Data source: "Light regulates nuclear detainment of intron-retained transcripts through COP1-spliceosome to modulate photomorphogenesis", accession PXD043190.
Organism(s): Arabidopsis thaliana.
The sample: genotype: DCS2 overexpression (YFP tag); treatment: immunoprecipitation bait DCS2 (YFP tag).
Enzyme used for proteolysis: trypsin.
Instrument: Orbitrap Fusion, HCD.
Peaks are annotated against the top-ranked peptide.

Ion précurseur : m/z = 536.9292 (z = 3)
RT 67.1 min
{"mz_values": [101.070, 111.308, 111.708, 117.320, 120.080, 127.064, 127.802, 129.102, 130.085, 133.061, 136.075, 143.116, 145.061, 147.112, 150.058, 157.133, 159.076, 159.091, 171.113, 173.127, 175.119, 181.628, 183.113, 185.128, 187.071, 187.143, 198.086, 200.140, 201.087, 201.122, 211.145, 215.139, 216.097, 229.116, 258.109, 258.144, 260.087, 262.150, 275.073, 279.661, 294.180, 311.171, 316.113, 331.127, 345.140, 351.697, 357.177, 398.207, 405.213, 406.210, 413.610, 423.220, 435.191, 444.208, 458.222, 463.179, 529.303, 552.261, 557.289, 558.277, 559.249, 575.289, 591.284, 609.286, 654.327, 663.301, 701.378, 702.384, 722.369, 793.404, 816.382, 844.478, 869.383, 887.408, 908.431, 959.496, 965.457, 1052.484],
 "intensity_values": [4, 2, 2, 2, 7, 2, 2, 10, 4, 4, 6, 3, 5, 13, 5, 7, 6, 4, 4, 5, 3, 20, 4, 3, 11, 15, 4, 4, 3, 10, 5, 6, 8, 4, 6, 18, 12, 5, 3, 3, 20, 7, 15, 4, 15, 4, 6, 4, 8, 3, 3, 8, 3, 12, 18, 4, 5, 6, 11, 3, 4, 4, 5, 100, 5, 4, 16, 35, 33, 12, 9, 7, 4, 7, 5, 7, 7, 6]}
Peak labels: y1 (147.112), y2 (294.180), y3 (423.220), y4 (552.261), y5 (609.286), y6 (722.369), y7 (793.404), y8 (908.431), y9 (965.457), y10 (1052.484), b2 (201.122), b4 (458.222), b5 (557.289), b9 (887.408), y1-H2O (129.102), y1-NH3 (130.085), y3-H2O (405.213), b2-H2O (183.113), b3-H2O (311.171), a2 (173.127), int(LG-CO) (143.116), int(SG) (145.061), int(AL-CO) (157.133), int(DA-CO) (159.076), int(LG) (171.113), int(AL) (185.128), int(DA) (187.071), int(SQ-H2O) (198.086), int(SQ) (216.097), int(EV) (229.116), int(QE) (258.109), int(SGD) (260.087), int(GEE) (316.113), int(SQE) (345.140), int(QEV) (357.177), int(SQEV) (444.208), int(GEEF) (463.179), Q immonium (101.070), F immonium (120.080)
Top hit: ISQEVSGDALGEEFK [0.50]; else LSQEVSGDALGEEFK [0.50]
These differ only by I and L, which have the same mass.
Measured neutral mass: 1607.766 Da